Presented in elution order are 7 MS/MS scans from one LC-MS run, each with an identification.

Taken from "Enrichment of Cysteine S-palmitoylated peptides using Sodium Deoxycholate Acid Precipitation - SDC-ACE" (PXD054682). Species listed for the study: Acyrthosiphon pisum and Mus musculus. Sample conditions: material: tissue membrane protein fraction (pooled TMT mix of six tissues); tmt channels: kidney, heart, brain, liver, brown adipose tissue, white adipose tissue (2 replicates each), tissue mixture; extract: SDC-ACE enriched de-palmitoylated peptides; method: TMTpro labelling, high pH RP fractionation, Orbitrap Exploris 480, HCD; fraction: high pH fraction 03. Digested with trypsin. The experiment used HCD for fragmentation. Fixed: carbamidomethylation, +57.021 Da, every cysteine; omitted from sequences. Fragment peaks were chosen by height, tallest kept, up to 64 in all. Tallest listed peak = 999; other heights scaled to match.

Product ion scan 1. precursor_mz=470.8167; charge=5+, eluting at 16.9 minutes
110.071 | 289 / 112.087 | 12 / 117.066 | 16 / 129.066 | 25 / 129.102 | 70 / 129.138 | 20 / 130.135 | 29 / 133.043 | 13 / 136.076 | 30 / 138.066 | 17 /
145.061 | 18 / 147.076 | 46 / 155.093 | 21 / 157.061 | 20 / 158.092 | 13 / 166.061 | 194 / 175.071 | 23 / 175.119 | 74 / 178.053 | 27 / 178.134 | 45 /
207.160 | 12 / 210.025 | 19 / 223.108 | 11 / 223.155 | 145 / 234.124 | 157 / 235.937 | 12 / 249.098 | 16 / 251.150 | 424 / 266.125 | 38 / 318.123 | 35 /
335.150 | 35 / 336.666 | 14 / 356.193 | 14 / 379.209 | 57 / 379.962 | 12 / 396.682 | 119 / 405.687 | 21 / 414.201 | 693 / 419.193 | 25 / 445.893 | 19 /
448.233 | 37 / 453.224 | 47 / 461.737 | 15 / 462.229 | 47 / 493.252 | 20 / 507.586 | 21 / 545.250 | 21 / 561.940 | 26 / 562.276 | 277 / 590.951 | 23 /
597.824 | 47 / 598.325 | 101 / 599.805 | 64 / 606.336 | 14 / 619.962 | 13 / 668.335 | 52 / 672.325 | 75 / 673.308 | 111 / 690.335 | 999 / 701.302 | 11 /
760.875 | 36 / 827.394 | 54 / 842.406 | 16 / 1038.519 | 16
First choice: SSSGSSSSYGQHGSGSRQSLGHGR (prob. 90%)
Protein: Hornerin (HRNR, Q86YZ3)
Labelled peaks: Imm-H (110.07), y1 (175.12), y12++ (599.81), y13++ (668.34), a2 (147.08), y15++ (760.88), Imm-Y (136.08), y16+++ (561.94), y17+++ (590.95), b2 (175.07), y15+++ (507.59), b2-H2O (157.06), y13+++ (445.89), y16++ (842.41), y1-NH3 (158.09), y18+++ (619.96), Imm-R-NH3 (112.09)
Probable second peptide in the scan: LHQNICR/2 at m/z 470.74, with b2 (251.15), y2 (335.15), b3 (379.21), y3 (448.23), b4 (493.25), y4 (562.28), b5 (606.34), y5 (690.34), y6 (827.39)

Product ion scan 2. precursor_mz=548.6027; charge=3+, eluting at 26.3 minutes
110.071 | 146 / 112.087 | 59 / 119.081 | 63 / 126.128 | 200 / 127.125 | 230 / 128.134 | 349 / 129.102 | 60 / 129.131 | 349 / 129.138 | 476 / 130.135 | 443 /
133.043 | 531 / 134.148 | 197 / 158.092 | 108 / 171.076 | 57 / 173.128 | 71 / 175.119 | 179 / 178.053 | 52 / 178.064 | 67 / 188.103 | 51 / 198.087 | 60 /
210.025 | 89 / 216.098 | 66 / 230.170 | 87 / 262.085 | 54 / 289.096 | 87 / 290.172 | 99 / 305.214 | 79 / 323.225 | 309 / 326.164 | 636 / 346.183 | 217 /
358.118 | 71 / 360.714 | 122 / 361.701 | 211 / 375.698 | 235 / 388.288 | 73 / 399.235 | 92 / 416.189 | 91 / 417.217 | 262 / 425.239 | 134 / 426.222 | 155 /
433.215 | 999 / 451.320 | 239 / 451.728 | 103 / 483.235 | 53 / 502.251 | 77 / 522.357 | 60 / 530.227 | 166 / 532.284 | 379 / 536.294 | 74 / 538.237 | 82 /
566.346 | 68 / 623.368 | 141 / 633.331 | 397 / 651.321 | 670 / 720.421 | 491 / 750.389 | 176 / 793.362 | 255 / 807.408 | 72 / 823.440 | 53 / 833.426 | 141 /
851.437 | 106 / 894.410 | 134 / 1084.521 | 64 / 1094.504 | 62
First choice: LERHDVTCTVSGGGR (prob. 99%)
Protein: Small ribosomal subunit protein uS9m (Mrps9, Q9D7N3)
Labelled peaks: y5 (433.22), b5 (651.32), b5++ (326.16), Imm-C(cam) (133.04), y7 (633.33), y6 (532.28), b7-H2O++ (417.22), y8 (793.36), b6++ (375.70), y4 (346.18), y1 (175.12), b6 (750.39), b7++ (426.22), Imm-H (110.07), b7-H2O (833.43), y9 (894.41), y1-NH3 (158.09), b7 (851.44), b3 (399.24), y5-NH3 (416.19), internal ERHD (538.24), b4 (536.29), b9-H2O (1094.50), Imm-R-NH3 (112.09), internal TC (262.09), a7 (823.44)

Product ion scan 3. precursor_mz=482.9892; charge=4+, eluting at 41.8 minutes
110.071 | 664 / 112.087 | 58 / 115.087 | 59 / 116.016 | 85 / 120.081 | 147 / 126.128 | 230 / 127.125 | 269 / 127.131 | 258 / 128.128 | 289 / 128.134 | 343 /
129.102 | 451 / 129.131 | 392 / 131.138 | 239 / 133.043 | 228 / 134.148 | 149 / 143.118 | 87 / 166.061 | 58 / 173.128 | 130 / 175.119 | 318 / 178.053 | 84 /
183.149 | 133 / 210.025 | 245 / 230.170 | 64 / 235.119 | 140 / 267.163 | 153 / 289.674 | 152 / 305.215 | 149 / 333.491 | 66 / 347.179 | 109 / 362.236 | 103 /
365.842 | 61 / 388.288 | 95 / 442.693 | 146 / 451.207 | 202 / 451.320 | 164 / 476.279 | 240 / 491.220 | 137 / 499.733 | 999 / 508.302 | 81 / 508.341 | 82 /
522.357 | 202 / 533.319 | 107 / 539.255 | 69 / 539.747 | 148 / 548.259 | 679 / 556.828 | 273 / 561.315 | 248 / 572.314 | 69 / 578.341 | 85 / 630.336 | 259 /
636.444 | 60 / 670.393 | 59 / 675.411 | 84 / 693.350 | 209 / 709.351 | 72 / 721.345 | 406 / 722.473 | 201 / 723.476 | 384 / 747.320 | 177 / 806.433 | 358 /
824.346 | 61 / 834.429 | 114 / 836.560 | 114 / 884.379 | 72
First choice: SIRGFCLPPHCSRGER (prob. 90%)
Protein: Creatine kinase B-type (Ckb, Q04447)
Labelled peaks: y8++ (499.73), y9++ (548.26), Imm-H (110.07), b6 (721.35), a7 (806.43), y1 (175.12), b5 (561.32), Imm-C(cam) (133.04), a6 (693.35), y7++ (451.21), y6-NH3 (747.32), y9-NH3++ (539.75), Imm-F (120.08), y7-NH3++ (442.69), y8-NH3++ (491.22), a2 (173.13), b7 (834.43), a5 (533.32), y7-NH3 (884.38), y9-H2O++ (539.26), y8+++ (333.49), y9+++ (365.84), Imm-R-NH3 (112.09)

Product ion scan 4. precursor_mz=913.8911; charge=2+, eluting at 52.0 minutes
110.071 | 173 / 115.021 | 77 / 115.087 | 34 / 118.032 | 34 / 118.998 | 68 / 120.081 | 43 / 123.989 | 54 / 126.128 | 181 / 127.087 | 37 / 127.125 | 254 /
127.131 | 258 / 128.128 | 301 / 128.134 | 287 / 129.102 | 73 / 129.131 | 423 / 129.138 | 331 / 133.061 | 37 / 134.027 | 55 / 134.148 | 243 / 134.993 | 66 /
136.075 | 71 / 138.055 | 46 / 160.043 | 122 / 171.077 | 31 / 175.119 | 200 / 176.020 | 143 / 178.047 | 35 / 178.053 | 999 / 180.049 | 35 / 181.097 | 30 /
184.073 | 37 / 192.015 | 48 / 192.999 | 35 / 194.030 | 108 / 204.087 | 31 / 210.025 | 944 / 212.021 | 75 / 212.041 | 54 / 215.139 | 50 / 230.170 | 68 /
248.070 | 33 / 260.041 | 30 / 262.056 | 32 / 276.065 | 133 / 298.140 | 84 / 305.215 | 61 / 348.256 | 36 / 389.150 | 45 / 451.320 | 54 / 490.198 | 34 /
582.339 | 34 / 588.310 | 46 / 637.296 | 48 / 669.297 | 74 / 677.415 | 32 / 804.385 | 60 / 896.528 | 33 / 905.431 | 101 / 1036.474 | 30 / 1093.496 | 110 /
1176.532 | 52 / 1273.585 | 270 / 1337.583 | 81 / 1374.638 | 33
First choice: DCLTPM[+15.9949]GMTSENVAER (prob. 90%)
Protein: 3-ketoacyl-CoA thiolase A, peroxisomal (Acaa1a, Q921H8)
Labelled peaks: y12-CH4SO (1273.59), y1 (175.12), b2 (276.07), y10 (1093.50), y8 (905.43), y12 (1337.58), y12++ (669.30), y7 (804.39), y11-CH4SO (1176.53), y12-CH4SO++ (637.30), y5 (588.31), b3 (389.15), b4 (490.20), a2 (248.07), y13-CH4SO (1374.64), y9 (1036.47)

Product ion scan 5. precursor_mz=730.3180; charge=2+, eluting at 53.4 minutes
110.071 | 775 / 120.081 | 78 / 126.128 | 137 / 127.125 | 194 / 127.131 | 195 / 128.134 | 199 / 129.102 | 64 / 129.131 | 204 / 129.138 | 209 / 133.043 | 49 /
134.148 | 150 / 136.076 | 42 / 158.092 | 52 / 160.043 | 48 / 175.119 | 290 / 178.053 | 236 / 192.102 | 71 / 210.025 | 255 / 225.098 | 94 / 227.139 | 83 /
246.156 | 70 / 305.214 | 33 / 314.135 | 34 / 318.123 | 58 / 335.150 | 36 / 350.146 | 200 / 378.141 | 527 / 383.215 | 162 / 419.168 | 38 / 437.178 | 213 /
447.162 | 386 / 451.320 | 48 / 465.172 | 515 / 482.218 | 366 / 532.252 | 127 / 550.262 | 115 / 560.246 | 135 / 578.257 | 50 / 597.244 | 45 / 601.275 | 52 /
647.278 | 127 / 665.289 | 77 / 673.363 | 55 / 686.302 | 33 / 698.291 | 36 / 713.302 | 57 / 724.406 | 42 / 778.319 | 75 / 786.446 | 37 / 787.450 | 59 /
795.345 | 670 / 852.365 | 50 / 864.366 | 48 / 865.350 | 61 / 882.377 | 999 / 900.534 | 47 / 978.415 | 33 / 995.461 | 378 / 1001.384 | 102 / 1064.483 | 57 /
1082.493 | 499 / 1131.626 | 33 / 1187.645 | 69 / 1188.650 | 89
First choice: [-17.0265]-QEHSISPTDFCR (prob. 99%)
Protein: Mitochondrial Rho GTPase 1 (Rhot1, Q8BG51)
Labelled peaks: y7 (882.38), Imm-H (110.07), y6 (795.35), b3 (378.14), b4 (465.17), y9 (1082.49), b4-H2O (447.16), y8 (995.46), y3 (482.22), y1 (175.12), a4 (437.18), a3 (350.15), b5-H2O (560.25), b6-H2O (647.28), a5 (550.26), internal HS (225.10), Imm-F (120.08), b6 (665.29), y6-NH3 (778.32), y7-NH3 (865.35), y2-NH3 (318.12), y9-H2O (1064.48), y10-H2O++ (601.28), y1-NH3 (158.09), b5 (578.26), Imm-C(cam) (133.04), y7-H2O (864.37), y4 (597.24), y2 (335.15), y5 (698.29), internal PTD (314.14), b9 (978.42)

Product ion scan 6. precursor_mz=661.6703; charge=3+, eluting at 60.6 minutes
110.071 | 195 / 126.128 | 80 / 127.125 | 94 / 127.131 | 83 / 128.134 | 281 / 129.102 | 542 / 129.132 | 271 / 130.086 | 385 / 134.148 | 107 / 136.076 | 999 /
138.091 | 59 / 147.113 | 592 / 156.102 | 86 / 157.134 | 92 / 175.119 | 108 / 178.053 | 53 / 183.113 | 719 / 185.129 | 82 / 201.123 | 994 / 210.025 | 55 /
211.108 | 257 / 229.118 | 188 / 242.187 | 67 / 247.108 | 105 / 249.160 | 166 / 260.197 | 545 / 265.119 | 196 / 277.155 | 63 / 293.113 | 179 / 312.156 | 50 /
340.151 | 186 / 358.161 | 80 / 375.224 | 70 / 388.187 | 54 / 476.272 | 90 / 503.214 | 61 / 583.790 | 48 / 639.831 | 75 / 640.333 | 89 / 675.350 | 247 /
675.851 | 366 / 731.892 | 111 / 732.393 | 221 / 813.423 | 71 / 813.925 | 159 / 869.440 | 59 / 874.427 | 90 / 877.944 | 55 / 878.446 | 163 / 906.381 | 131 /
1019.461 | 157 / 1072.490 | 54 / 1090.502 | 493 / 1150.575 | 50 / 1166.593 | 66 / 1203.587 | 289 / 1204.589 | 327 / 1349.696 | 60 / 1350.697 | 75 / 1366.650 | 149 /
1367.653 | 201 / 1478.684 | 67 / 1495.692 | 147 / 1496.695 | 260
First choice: EVEYIALSRDTTETDLK (prob. 99%)
Protein: von Willebrand factor A domain-containing protein 8 (Vwa8, Q8CC88)
Labelled peaks: Imm-Y (136.08), a2 (201.12), y1 (147.11), y2 (260.20), y1-H2O (129.10), y1-NH3 (130.09), y12++ iso1 (675.85), b2-H2O (211.11), y12++ (675.35), internal EY-CO (265.12), b2 (229.12), b3-H2O (340.15), internal EY (293.11), internal YI-CO (249.16), y13++ (731.89), internal IA-CO (157.13), y4 (476.27), y11++ iso1 (640.33), internal IA (185.13), b3 (358.16), y11++ (639.83), y12 iso1 (1350.70), y14++ (813.42), y3 (375.22), y2-H2O (242.19), internal YI (277.16), b4-H2O (503.21), y12 (1349.70), y15++ (877.94)

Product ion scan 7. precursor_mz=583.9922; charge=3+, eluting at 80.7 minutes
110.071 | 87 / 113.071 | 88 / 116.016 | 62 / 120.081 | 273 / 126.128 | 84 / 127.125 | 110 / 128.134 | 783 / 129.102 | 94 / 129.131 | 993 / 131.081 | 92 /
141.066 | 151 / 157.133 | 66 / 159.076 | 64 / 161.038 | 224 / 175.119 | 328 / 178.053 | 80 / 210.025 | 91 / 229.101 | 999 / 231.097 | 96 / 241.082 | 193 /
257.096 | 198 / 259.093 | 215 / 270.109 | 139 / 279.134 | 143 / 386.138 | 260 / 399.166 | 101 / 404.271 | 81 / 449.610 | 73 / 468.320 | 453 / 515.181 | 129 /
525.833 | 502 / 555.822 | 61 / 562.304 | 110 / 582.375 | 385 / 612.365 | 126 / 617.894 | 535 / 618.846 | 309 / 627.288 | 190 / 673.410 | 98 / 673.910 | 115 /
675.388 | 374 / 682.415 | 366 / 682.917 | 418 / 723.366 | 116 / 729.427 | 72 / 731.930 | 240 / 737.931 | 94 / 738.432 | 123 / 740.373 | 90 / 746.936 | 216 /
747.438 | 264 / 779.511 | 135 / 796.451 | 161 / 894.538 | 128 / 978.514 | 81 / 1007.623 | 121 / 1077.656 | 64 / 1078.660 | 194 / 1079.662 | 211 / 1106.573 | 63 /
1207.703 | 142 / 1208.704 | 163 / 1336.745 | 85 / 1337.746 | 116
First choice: GTELLLQQERFFLR (prob. 99%)
Protein: Leucyl-cystinyl aminopeptidase (Lnpep, Q8C129)
Labelled peaks: y10++ (675.39), y1 (175.12), y9++ (618.85), Imm-F (120.08), y11++ (731.93), y12++ (796.45), b2-H2O (141.07), b3-H2O (270.11), y8++ (562.30), a2 (131.08), y7-NH3 (978.51), b2 (159.08), y8-NH3 (1106.57)